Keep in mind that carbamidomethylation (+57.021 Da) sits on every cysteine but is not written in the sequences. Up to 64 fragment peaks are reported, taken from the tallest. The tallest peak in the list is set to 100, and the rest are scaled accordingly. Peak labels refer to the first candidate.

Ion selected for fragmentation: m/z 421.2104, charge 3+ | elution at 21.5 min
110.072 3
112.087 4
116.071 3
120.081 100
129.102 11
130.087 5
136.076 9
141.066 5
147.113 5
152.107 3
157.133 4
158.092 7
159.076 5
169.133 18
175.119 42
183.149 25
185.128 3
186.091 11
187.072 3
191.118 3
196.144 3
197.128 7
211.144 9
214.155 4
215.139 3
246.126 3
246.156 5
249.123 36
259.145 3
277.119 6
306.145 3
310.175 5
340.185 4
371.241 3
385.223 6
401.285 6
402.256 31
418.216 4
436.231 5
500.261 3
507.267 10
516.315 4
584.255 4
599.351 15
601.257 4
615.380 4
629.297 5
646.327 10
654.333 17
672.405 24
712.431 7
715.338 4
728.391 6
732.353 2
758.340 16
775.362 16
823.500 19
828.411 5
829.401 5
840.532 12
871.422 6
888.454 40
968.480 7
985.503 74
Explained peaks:
m/z 112.09: Imm-R-NH3
m/z 120.08: Imm-F
m/z 158.09: y1-NH3
m/z 159.08: internal-DA-CO
m/z 175.12: y1
m/z 183.15: internal-PL-CO
m/z 187.07: internal-DA
m/z 211.14: internal-PL
m/z 249.12: a2
m/z 259.15: y4++
m/z 277.12: b2
m/z 340.19: internal-EPL
m/z 402.26: y3
m/z 500.26: y4-NH3
m/z 584.26: internal-PLEED
m/z 629.30: y5-NH3
m/z 646.33: y5
m/z 758.34: y6-NH3
m/z 775.36: y6
m/z 871.42: y7-NH3
m/z 888.45: y7
m/z 968.48: y8-NH3
m/z 985.50: y8
Peptide: FEPLEEDARR, 0.99
Bonds covered: 7 of 9
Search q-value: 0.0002
Protein match: Uncharacterized protein LOC408421 (408421, A0A7M7RBU2)
Protein's organism: Apis mellifera
Stretches of unproven order: F1-E2, A8-R9

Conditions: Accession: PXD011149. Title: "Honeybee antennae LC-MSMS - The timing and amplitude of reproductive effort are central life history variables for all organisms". Source organism: Apis mellifera. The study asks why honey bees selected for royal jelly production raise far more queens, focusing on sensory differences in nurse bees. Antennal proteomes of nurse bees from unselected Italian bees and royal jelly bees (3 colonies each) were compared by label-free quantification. Proteolysis: trypsin. The peptides were measured on Q Exactive.